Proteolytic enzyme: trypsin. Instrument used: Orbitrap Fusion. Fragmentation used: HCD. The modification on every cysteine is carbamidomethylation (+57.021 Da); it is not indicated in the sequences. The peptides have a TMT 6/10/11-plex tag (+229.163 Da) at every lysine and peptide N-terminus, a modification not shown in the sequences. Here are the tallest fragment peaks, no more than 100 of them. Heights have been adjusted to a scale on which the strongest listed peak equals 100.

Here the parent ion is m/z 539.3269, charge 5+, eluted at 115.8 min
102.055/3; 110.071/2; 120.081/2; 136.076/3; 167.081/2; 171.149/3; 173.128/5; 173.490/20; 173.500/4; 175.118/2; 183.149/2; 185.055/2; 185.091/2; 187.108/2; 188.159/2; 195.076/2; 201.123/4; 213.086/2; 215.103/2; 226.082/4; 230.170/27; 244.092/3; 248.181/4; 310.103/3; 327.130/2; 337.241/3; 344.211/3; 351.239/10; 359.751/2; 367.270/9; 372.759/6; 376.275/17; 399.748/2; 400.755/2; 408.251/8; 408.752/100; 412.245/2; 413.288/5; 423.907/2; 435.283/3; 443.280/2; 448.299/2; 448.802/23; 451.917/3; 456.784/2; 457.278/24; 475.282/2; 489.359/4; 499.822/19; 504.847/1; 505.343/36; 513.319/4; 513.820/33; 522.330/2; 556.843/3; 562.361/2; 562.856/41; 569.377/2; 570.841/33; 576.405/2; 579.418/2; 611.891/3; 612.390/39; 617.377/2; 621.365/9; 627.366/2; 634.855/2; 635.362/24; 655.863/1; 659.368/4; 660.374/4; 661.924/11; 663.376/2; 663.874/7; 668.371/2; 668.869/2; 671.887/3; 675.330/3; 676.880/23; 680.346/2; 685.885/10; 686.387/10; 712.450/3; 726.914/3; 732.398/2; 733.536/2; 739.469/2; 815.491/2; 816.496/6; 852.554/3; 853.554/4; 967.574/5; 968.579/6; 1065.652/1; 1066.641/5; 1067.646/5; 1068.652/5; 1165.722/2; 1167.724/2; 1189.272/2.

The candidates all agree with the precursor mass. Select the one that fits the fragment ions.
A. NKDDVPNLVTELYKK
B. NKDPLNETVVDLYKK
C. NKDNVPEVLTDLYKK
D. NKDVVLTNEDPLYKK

NKDPLNETVVDLYKK, option B.

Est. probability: 99%
Ions assigned:
102.055: imm E
136.076: imm Y
173.128: int. TV-CO
185.091: int. DP-CO
187.108: int. VD-CO
201.123: int. TV
213.086: int. DP
215.103: int. VD
226.082: int. NE-H2O
230.170: whole tag
244.092: int. NE
344.211: b1
351.239: b2++
367.270: y2++
376.275: y1
399.748: b3-H2O++
408.752: b3++
448.802: y3++
457.278: b4++
505.343: y4++
513.820: b5++
562.856: y5++
570.841: b6++
612.390: y6++
635.362: b7++
661.924: y7++
676.880: b8-H2O++
685.885: b8++
686.387: b8++ 13C
712.450: y8++
726.914: b9-NH3++
733.536: y2
816.496: b3